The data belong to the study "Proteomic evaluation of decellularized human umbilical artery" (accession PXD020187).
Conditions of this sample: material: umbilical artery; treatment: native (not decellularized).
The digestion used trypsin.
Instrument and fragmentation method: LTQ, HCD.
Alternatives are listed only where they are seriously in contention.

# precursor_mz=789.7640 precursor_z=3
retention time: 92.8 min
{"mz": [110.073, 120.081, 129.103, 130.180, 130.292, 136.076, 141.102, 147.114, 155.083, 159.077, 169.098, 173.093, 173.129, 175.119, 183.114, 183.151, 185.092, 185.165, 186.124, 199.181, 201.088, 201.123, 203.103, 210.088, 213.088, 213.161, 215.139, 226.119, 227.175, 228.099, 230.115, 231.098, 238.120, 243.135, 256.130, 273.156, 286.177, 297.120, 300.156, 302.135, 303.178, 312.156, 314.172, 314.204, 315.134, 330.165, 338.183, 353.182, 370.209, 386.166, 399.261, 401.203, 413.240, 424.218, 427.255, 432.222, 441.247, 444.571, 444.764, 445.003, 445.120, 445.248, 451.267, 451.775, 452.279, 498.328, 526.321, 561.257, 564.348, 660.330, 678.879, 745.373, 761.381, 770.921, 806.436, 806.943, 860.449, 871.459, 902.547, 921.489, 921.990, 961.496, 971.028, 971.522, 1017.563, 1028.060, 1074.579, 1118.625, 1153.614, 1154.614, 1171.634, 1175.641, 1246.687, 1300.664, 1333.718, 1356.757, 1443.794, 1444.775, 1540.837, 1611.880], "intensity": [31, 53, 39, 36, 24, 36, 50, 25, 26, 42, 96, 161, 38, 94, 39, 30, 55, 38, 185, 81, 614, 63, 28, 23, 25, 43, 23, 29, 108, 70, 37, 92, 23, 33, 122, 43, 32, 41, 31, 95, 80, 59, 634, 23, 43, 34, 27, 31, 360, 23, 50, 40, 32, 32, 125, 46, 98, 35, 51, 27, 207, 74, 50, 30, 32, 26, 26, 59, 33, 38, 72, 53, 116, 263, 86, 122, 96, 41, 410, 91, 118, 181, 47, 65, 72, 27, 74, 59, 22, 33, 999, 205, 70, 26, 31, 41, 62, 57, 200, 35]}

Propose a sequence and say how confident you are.
AELLVTEAPSK(+57.02)PITVTVEEQR, probability 0.90

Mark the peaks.
175.119 y1; 303.178 y2; 432.222 y3; 561.257 y4; 660.330 y5; 761.381 y6; 860.449 y7; 961.496 y8; 1074.579 y9; 1171.634 y10; 1356.757 y11; 678.879 y11++; 1443.794 y12; 1540.837 y13; 770.921 y13++; 1611.880 y14; 806.436 y14++; 921.489 y16++; 971.028 y17++; 201.088 b2; 314.172 b3; 427.255 b4; 526.321 b5; 1153.614 y10-H2O; 1154.614 y10-NH3; 173.093 a2; 286.177 a3; 399.261 a4; 498.328 a5; 141.102 int AP-CO; 169.098 int AP; 173.129 int VT-CO; 183.114 int VT-H2O; 185.092 int PS; 185.165 int LV-CO; 199.181 int LL-CO; 201.123 int VT; 203.103 int TE-CO; 213.088 int TE-H2O; 213.161 int LV; 215.139 int IT; 227.175 int LL; 231.098 int TE; 238.120 int APS-H2O; 243.135 int EL; 256.130 int APS; 273.156 int SK(+57.02); 302.135 int TEA; 312.156 int VTE-H2O; 330.165 int VTE; 370.209 int PSK(+57.02); 401.203 int VTEA; 441.247 int APSK(+57.02); 806.943 y14++ 13C; 921.990 y16++ 13C; 971.522 y17++ 13C

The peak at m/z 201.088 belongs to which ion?
The ion at m/z 201.088 is b2, corresponding to the first 2 residues (AE), charge 1+.

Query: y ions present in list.
y1, y2, y3, y4, y5, y6, y7, y8, y9, y10, y11, y12, y13, y14, y16 and y17.